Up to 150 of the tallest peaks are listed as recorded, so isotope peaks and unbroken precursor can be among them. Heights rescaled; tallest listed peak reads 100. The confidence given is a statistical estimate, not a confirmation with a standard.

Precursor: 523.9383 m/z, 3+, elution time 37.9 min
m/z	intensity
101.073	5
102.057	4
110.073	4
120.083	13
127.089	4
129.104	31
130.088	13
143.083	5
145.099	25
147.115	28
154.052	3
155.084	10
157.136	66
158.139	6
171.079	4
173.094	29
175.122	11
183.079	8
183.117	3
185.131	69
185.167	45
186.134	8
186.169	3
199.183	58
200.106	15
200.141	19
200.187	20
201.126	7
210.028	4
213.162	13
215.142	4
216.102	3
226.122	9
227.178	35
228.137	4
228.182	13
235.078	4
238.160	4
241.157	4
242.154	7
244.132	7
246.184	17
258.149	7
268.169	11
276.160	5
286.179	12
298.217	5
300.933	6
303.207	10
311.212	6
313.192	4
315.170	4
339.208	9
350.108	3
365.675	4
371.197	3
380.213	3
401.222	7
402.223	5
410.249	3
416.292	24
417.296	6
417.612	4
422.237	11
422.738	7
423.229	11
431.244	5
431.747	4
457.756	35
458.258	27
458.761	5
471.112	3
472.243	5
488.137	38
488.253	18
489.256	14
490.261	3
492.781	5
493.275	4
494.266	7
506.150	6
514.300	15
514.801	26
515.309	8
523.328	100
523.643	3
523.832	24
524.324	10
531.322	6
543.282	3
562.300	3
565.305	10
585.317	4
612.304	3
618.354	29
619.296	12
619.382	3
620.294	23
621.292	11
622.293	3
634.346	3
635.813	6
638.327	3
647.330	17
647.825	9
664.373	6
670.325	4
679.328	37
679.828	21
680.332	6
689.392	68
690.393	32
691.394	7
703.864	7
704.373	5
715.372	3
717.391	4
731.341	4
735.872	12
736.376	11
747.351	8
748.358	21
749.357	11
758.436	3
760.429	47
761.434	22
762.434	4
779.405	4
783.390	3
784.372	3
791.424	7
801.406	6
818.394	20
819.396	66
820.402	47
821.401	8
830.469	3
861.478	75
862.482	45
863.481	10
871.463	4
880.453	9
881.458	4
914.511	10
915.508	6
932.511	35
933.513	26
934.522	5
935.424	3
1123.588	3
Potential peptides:
1) VLSM[Oxidation]DKTDVAAFEK | 0.99
Modifications: oxidation on M4 | Formula: C68H112N16O24S | Monoisotopic mass: 1568.7756 Da | Precursor mass error: +11.1 ppm | Intensity explained: 16% | Backbone bonds with an ion: 12 of 13 | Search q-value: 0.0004
Fragment ions:
y1	147.115
y2	276.160
y3	423.229
y4	494.266
y5	565.305
y6	664.373
y7	779.405
y8	880.453
y10	1123.588
y11^2+	635.813
y12^2+	679.328
y13^2+	735.872
b2	213.162
y1-18	129.104
y1-17	130.088
y2-18	258.149
y12-64^2+	647.330
y12-18^2+	670.325
a2	185.167
immonium E	102.057
immonium F	120.083
a2 M+1	186.169
y12^2+ M+1	679.828
y12^2+ M+2	680.332
y13^2+ M+1	736.376
y8 M+1	881.458

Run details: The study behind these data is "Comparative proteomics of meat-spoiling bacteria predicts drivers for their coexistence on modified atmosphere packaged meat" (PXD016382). Conditions of this sample: material: bacterial cells; medium: meat simulation medium; time: exponential growth phase. Digested with trypsin. Fragmentation: HCD; instrument: Q Exactive HF-X.